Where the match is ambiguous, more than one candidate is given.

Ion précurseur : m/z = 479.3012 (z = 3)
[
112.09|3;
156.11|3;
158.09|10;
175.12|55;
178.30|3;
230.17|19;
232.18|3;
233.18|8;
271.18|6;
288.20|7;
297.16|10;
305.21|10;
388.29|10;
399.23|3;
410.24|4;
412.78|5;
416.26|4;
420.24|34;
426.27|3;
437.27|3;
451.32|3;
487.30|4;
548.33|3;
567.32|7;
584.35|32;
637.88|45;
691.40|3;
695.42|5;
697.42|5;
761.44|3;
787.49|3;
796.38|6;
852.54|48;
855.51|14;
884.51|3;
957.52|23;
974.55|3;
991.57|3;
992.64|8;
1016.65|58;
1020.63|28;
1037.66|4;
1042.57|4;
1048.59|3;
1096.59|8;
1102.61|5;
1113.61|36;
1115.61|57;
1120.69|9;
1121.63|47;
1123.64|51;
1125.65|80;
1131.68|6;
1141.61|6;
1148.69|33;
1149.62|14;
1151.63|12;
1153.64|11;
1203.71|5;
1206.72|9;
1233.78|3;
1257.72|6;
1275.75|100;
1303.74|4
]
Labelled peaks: 112.09 -> immonium R-NH3 | 158.09 -> y1-NH3+ | 175.12 -> y1+ | 271.18 -> y2-NH3+ | 288.20 -> y2+ | 297.16 -> int. PAQ | 305.21 -> tag ion | 399.23 -> y3-NH3+ | 410.24 -> int. PAQI | 416.26 -> y3+ | 420.24 -> b1+ | 487.30 -> y4+ | 567.32 -> y5-NH3+ | 584.35 -> y5+ | 852.54 -> b2+ | 992.64 -> a4+ | 1016.65 -> y6+ | 1020.63 -> b4+ | 1120.69 -> a5+ | 1148.69 -> b5+
First choice: [+304.2071]-DK[+304.2071]PAQIR (99%)
Formula: C51[13C]14H112N14[15N]4O17; Monoisotopic mass: 1434.8804 Da; Bond coverage: 6 of 6; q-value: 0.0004; From protein: T-complex protein 1 subunit delta (Cct4, P80315); Protein positions: 28-34; Measured neutral mass: 1434.882 Da; Order not fixed by the main ion series: none

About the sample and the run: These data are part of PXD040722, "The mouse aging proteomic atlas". The sample was sourced from Mus musculus. Sample details: strain: C57BL/6J; genotype: wild type; mixed in run: ages 6, 15, 24 and 30 months. Digestion of the proteins employed trypsin. The instrument was Orbitrap Fusion Lumos.